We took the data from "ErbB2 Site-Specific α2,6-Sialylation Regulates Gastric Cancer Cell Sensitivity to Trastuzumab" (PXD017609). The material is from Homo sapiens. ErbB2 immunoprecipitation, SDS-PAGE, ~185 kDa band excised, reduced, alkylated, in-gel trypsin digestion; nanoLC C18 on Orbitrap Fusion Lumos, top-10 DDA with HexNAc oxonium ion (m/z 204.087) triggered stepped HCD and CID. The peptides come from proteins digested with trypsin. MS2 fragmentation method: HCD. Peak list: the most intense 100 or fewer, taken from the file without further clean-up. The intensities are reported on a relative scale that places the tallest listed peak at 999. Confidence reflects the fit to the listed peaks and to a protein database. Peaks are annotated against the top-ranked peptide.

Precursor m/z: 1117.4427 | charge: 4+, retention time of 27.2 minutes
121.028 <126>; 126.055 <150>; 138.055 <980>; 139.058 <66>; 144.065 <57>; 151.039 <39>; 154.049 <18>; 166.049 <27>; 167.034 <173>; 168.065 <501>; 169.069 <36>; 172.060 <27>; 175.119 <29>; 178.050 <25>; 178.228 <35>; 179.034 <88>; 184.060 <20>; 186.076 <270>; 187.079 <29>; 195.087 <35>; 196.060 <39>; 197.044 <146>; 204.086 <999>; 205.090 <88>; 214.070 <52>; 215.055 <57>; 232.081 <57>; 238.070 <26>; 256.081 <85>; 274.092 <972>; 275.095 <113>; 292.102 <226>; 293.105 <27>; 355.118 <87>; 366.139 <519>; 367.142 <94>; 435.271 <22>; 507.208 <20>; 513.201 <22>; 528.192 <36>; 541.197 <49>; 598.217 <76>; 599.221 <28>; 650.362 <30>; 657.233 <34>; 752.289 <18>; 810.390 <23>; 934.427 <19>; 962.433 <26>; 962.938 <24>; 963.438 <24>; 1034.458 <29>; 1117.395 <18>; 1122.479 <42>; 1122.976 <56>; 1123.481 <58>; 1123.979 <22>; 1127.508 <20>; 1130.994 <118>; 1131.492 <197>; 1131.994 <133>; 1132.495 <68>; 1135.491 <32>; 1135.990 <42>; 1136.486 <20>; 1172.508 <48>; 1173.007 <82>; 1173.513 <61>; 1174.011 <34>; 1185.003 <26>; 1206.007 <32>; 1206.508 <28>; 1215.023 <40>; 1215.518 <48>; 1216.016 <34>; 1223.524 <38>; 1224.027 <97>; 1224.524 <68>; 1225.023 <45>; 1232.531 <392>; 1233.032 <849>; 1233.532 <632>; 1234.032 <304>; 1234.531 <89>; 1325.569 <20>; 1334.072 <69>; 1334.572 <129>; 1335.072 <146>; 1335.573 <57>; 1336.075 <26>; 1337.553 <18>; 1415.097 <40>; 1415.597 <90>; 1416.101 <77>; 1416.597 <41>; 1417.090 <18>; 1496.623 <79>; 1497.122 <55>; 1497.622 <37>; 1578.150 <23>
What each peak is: 175.119 y1 +R | 435.271 y3 +FL | 650.362 y5 +SQ | 810.390 y6 +C[+57.0215] | 195.087 b2 +GH | 355.118 b3 +C[+57.0215] | 541.197 b4 +W | 598.217 b5 +G | 752.289 b7 +PG | 1337.553 b12 | 513.201 a4 | 138.055 HexNAc fragment | 144.065 HexNAc fragment | 168.065 HexNAc-2H2O | 186.076 HexNAc-H2O | 204.086 HexNAc | 274.092 NeuAc-H2O | 292.102 NeuAc | 366.139 HexHexNAc | 528.192 Hex2HexNAc | 657.233 HexHexNAcNeuAc | 1130.994 Y0^2 | 1232.531 Y1^2 | 1334.072 Y2^2 | 1415.097 Y3^2 | 139.058 HexNAc fragment+i | 169.069 HexNAc-2H2O+i | 187.079 HexNAc-H2O+i | 205.090 HexNAc+i | 275.095 NeuAc-H2O+i | 293.105 NeuAc+i | 367.142 HexHexNAc+i | 599.221 b5+i | 1131.492 Y0^2+i | 1131.994 Y0^2+2i | 1132.495 Y0^2+3i | 1233.032 Y1^2+i | 1233.532 Y1^2+2i | 1234.032 Y1^2+3i | 1334.572 Y2^2+i | 1335.072 Y2^2+2i | 1335.573 Y2^2+3i | 1415.597 Y3^2+i | 1416.101 Y3^2+2i | 1416.597 Y3^2+3i
Candidate sequences: {"GHC[+57.0215]WGPGPTQC[+57.0215]VN[+2204.7724]C[+57.0215]SQFLR at M+1": "90%"}
PTMs: carbamidomethylation on C3, carbamidomethylation on C11, an N-glycan of composition HexNAc4Hex5NeuAc2 on N13 and carbamidomethylation on C14 | Molecular formula: C179H277N37O89S3 | Theoretical neutral mass: 4464.7449 Da | Intensity explained: 77% | Backbone bonds with an ion: 10 of 18 | Measured neutral mass: 4465.742 Da (M+1 peak)